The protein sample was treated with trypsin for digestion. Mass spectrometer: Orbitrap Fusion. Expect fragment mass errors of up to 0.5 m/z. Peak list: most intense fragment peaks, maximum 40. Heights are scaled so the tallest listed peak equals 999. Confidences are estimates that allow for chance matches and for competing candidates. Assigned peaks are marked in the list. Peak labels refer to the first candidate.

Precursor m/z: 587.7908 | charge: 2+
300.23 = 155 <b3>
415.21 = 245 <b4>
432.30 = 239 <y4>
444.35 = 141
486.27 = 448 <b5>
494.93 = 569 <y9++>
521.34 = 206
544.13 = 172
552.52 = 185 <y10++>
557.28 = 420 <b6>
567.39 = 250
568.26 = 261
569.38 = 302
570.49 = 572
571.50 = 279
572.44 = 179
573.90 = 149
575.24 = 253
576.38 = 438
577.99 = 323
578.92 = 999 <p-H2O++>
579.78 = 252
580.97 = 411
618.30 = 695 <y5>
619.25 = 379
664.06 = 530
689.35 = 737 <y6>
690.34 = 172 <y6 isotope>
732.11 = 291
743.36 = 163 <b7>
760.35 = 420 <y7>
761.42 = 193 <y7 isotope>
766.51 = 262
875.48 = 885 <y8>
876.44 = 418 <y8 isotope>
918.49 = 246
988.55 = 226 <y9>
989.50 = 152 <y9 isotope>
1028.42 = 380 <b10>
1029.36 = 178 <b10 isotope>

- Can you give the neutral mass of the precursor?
  1173.567 Da, obtained as 2 × (m/z − 1.00728).

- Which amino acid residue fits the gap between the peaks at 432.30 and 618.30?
  Here the gap is 186.00, a match for tryptophan (W) with its residue mass of 186.08.

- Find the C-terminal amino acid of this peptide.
  The residue is lysine (K).

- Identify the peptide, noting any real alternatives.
  ADIDAAWEGVK [0.99]

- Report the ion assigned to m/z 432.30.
  m/z: 432.30 | Ion: y4 | Description: the last 4 residues (EGVK), charge 1+

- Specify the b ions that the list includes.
  b3, b4, b5, b6, b7 and b10.